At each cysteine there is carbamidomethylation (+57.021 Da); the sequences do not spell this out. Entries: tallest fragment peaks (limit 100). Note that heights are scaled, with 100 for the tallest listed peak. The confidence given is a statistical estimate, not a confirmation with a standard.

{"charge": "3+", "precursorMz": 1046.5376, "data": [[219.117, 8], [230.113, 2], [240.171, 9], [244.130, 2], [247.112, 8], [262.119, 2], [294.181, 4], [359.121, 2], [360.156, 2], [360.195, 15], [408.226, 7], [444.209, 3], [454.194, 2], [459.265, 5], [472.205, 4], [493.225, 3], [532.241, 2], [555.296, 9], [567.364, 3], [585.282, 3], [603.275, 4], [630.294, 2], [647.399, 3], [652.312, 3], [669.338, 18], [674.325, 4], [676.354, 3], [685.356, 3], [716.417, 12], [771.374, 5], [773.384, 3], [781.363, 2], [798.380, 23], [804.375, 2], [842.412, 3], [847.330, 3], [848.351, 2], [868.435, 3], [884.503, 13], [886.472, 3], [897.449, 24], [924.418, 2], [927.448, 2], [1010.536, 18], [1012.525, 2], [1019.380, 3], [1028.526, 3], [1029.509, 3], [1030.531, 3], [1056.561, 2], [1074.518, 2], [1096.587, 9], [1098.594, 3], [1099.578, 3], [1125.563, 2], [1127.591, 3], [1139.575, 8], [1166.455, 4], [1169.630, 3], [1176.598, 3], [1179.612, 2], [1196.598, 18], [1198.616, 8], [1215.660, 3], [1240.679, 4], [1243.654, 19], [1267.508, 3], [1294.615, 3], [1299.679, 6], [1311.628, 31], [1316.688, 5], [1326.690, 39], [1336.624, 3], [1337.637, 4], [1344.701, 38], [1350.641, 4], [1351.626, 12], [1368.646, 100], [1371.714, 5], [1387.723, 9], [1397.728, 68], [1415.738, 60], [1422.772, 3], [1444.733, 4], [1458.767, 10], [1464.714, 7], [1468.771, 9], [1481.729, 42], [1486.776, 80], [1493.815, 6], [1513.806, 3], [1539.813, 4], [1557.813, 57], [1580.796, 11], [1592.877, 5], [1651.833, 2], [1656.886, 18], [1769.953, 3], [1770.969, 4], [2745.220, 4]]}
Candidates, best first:
#1 M[Oxidation]VLVTRPAPDFTAAAVLGN[Deamidated]GEIVENFNFK [99%]
Mods: oxidation on M1 and deamidation on N19; Calculated monoisotopic mass: 3136.5903 Da; Precursor error: +0.2 ppm; Bond coverage: 23 of 28; Neutral mass: 3136.591 Da; Order not fixed by the main ion series: M1-V2, T5-R6, P7-A8, P9-D10, F28-K29
Explained peaks: a2 = 219.117 | TAA internal = 244.130 | b2 = 247.112 | NF internal = 262.119 | y2 = 294.181 | GN[Deamidated]GE internal = 359.121 | PDF internal = 360.156 | b3 = 360.195 | y3 = 408.226 | b4 = 459.265 | PDFTA internal = 532.241 | y4 = 555.296 | PDFTAA internal = 603.275 | y5-NH3 = 652.312 | y5 = 669.338 | b6 = 716.417 | y6 = 798.380 | b8 = 884.503 | y7 = 897.449 | y8 = 1010.536 | b10 = 1096.587 | y9 = 1139.575 | y10 = 1196.598 | a11 = 1215.660 | b11 = 1243.654 | y11 = 1311.628 | b12-H2O = 1326.690 | b12 = 1344.701 | y12-H2O = 1350.641 | y12-NH3 = 1351.626 | y12 = 1368.646 | b13-H2O = 1397.728 | b13 = 1415.738 | b14-CH4SO = 1422.772 | y13-NH3 = 1464.714 | b14-H2O = 1468.771 | y13 = 1481.729 | b14 = 1486.776 | b15-CH4SO = 1493.815 | b15-H2O = 1539.813 | b15 = 1557.813 | y14 = 1580.796 | b16-CH4SO = 1592.877 | y15 = 1651.833 | b16 = 1656.886 | b17 = 1769.953 | b17 M+1 = 1770.969

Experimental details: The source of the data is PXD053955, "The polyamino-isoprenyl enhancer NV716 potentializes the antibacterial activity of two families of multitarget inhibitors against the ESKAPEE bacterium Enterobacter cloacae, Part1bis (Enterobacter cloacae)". The analysed material came from Enterobacter cloacae. Experimental condition: strain: ATCC 23355; material: cell lysate; extract: streptavidin enrichment of click-labelled proteins. Protein digestion was performed with trypsin. Source instrument: Q Exactive Plus. Peaks come from MaxQuant's processed lists, in which most multiply charged fragments are given as 1+.